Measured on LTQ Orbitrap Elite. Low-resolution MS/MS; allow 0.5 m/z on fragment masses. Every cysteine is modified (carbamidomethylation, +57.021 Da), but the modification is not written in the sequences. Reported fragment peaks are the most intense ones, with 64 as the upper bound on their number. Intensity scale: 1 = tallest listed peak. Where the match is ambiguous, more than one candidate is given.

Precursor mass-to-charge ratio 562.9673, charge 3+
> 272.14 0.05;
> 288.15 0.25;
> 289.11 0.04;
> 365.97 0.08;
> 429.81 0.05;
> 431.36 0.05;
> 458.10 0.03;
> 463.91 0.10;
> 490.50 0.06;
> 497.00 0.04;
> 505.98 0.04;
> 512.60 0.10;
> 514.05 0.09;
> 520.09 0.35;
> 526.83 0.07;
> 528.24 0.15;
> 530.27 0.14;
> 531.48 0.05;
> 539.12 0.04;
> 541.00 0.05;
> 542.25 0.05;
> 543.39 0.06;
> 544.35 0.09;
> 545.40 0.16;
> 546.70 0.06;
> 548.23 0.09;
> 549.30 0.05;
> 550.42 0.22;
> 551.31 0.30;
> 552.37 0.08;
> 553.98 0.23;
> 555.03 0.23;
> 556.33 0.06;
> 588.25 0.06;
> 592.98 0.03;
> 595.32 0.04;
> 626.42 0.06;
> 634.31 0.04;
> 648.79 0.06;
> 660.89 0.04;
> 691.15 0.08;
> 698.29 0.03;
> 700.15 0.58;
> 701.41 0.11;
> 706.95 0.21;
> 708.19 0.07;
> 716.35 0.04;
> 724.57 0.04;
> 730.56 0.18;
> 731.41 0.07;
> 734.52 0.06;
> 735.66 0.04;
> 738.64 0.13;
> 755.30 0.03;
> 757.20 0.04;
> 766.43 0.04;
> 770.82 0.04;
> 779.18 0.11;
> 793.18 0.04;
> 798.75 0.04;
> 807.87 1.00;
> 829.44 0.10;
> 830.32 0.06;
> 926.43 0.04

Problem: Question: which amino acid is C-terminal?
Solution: It is arginine (R).

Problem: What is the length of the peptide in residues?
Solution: 12 residues long.

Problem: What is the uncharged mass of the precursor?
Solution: The m/z less the proton mass (1.00728), all multiplied by 3, is 1685.880 Da.

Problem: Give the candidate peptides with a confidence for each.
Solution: [Acetyl]-Y[Phospho]IVLLRS[Phospho]VRPLR
P(correct): 95%

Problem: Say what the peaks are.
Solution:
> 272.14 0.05 unassigned;
> 288.15 0.25 y2;
> 289.11 0.04 unassigned;
> 365.97 0.08 unassigned;
> 429.81 0.05 unassigned;
> 431.36 0.05 unassigned;
> 458.10 0.03 unassigned;
> 463.91 0.10 unassigned;
> 490.50 0.06 unassigned;
> 497.00 0.04 unassigned;
> 505.98 0.04 unassigned;
> 512.60 0.10 unassigned;
> 514.05 0.09 unassigned;
> 520.09 0.35 unassigned;
> 526.83 0.07 unassigned;
> 528.24 0.15 unassigned;
> 530.27 0.14 unassigned;
> 531.48 0.05 unassigned;
> 539.12 0.04 unassigned;
> 541.00 0.05 unassigned;
> 542.25 0.05 unassigned;
> 543.39 0.06 unassigned;
> 544.35 0.09 unassigned;
> 545.40 0.16 unassigned;
> 546.70 0.06 unassigned;
> 548.23 0.09 unassigned;
> 549.30 0.05 unassigned;
> 550.42 0.22 unassigned;
> 551.31 0.30 unassigned;
> 552.37 0.08 unassigned;
> 553.98 0.23 unassigned;
> 555.03 0.23 unassigned;
> 556.33 0.06 unassigned;
> 588.25 0.06 unassigned;
> 592.98 0.03 unassigned;
> 595.32 0.04 y9²⁺;
> 626.42 0.06 unassigned;
> 634.31 0.04 unassigned;
> 648.79 0.06 unassigned;
> 660.89 0.04 unassigned;
> 691.15 0.08 unassigned;
> 698.29 0.03 unassigned;
> 700.15 0.58 b10²⁺;
> 701.41 0.11 y11²⁺;
> 706.95 0.21 unassigned;
> 708.19 0.07 unassigned;
> 716.35 0.04 unassigned;
> 724.57 0.04 unassigned;
> 730.56 0.18 unassigned;
> 731.41 0.07 unassigned;
> 734.52 0.06 unassigned;
> 735.66 0.04 unassigned;
> 738.64 0.13 unassigned;
> 755.30 0.03 unassigned;
> 757.20 0.04 unassigned;
> 766.43 0.04 unassigned;
> 770.82 0.04 unassigned;
> 779.18 0.11 unassigned;
> 793.18 0.04 unassigned;
> 798.75 0.04 unassigned;
> 807.87 1.00 unassigned;
> 829.44 0.10 unassigned;
> 830.32 0.06 unassigned;
> 926.43 0.04 unassigned

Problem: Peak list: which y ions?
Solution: y2, y9 and y11.

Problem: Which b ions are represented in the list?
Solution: b10.

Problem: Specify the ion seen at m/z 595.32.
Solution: The peak at m/z 595.32 comes from y9²⁺, that is, the last 9 residues (LLRSVRPLR), charge 2+.

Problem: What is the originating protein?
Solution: Tubulin--tyrosine ligase-like protein 12 (Ttll12, Q3UDE2), residues 468 to 479.